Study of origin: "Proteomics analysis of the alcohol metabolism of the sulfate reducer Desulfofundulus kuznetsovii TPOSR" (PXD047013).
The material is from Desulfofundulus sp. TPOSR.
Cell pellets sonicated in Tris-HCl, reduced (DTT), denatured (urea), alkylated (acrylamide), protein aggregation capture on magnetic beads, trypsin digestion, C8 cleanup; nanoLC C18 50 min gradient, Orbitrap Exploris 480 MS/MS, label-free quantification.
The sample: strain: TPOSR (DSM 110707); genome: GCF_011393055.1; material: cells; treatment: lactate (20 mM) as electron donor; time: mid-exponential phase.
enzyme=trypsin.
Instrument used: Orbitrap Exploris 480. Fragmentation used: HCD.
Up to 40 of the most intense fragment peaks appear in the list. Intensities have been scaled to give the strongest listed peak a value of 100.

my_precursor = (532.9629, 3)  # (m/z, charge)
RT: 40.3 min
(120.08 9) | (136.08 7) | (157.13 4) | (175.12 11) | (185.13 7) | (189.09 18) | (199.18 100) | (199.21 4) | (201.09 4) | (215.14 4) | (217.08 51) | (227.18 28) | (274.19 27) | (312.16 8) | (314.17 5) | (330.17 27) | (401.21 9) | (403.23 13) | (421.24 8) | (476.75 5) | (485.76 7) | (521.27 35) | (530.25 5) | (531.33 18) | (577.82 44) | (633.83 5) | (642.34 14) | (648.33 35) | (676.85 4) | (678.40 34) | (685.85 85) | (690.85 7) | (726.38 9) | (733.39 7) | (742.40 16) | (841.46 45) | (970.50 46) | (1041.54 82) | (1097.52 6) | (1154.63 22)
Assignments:
175.12 → y_1
274.19 → y_2
403.23 → y_3
531.33 → y_4
678.40 → y_5
841.46 → y_6
421.24 → y_6²⁺
970.50 → y_7
485.76 → y_7²⁺
1041.54 → y_8
521.27 → y_8²⁺
1154.63 → y_9
577.82 → y_9²⁺
642.34 → y_10²⁺
685.85 → y_11²⁺
742.40 → y_12²⁺
227.18 → b_2
476.75 → y_7-H2O²⁺
676.85 → y_11-H2O²⁺
733.39 → y_12-H2O²⁺
199.18 → a_2
157.13 → int. IA-CO
185.13 → int. IA
189.09 → int. SE-CO
201.09 → int. AE
217.08 → int. SE
312.16 → int. LSE-H2O
314.17 → int. EIA
330.17 → int. LSE
401.21 → int. SEIA
120.08 → imm(F)
136.08 → imm(Y)
Likeliest peptide: LLSEIAEYFKEVR, firm
Modifications: none
Calculated monoisotopic mass: 1595.8559 Da
Explained intensity: 91%
Protein: Oxaloacetate decarboxylase, alpha subunit (SAMN02745219_00413, A0A1M6BJ42)